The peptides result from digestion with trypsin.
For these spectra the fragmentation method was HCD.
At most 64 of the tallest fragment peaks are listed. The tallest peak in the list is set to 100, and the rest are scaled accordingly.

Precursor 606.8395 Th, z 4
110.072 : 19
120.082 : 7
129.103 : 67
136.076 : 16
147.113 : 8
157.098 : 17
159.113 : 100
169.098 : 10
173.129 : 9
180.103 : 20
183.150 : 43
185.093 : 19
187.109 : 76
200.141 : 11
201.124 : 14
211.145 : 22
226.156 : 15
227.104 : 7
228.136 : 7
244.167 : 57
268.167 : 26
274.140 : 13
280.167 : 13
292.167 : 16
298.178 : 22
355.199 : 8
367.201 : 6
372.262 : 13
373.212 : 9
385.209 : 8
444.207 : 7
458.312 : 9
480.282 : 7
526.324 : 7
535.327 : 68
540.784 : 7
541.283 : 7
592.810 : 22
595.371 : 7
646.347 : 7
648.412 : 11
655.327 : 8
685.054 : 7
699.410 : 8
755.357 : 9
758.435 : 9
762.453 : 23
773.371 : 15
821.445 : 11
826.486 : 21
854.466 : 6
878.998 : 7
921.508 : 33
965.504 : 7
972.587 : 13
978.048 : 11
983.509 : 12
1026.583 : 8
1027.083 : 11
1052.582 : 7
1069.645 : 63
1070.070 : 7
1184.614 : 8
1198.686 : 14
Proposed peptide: VSVSPLSLEDAKEPPLNIYKPK
Certainty: very high
PTMs: none
Calculated monoisotopic mass: 2423.3312 Da
Error: -0.9 ppm
Share of listed intensity explained: 78%
Bond coverage: 15 of 21
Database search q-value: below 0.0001
Residues whose order the peaks leave open: V1-S2, V3-S4, S7-L8, E9-D10, A11-K12, P15-L16
Peaks accounted for: 159.11 a2, 187.11 b2, 535.33 y4, 129.10 y1-H2O, 1069.65 y9, 244.17 y2, 183.15 int. PL-CO, 921.51 y16(2+), 268.17 y4(2+), 762.45 y6, 211.15 int. PL, 298.18 int. SPL, 185.09 int. SP, 157.10 int. SP-CO, 292.17 int. YK, 136.08 immonium Y, 226.16 y2-H2O, 201.12 int. LS, 1198.69 y10, 274.14 int. SVS, 972.59 y8, 372.26 y3, 280.17 int. SPL-H2O, 978.05 y17(2+), 821.45 y14(2+), 648.41 y5, 200.14 int. AK, 1027.08 y18(2+) 13C, 169.10 b2-H2O, 173.13 int. LS-CO, 373.21 b4, 385.21 int. SPLS, 355.20 b4-H2O, 1026.58 y18(2+), 147.11 y1, 699.41 y12(2+), 228.14 int. LN, 227.10 int. EP